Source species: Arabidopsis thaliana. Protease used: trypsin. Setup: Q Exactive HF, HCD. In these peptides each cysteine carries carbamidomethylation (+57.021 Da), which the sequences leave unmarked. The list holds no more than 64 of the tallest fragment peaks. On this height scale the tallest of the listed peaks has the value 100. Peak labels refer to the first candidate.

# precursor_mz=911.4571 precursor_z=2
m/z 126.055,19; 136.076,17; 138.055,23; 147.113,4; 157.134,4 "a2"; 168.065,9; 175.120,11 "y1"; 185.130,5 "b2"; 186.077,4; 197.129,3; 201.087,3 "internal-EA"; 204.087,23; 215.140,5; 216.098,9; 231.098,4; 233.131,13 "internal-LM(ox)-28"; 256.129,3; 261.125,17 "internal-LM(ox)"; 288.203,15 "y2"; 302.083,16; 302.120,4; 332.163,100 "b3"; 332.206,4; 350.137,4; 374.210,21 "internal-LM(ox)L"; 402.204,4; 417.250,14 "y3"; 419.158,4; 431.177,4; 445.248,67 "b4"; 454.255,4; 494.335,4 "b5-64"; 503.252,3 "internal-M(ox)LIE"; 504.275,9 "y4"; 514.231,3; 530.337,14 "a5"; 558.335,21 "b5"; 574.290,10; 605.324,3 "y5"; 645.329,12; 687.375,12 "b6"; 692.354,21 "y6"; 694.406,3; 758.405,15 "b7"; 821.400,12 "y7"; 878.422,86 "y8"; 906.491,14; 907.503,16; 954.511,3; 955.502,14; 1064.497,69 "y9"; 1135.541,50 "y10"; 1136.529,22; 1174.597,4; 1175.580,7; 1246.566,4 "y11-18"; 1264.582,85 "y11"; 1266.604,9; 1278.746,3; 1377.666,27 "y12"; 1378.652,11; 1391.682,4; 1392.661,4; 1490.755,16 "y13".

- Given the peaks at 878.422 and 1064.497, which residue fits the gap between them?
  The spacing of 186.075 matches tryptophan (W), whose residue mass is 186.079.

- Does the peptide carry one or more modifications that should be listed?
  Yes, record oxidation on M3.

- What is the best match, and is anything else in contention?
  ALM(ox)LIEAWGESTSELR
Confidence: 99%

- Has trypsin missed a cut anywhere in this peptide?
  Missed sites: 0.

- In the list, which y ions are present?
  y1, y2, y3, y4, y5, y6, y7, y8, y9, y10, y11, y12 and y13.

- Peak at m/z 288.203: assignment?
  The peak at m/z 288.203 is assigned to y2, which represents the last 2 residues (LR), charge 1+.

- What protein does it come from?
  TOM1-like protein 1 (TOL1, Q9LFL3), residues 148 to 163; the same sequence is also encoded elsewhere (other genes: 2).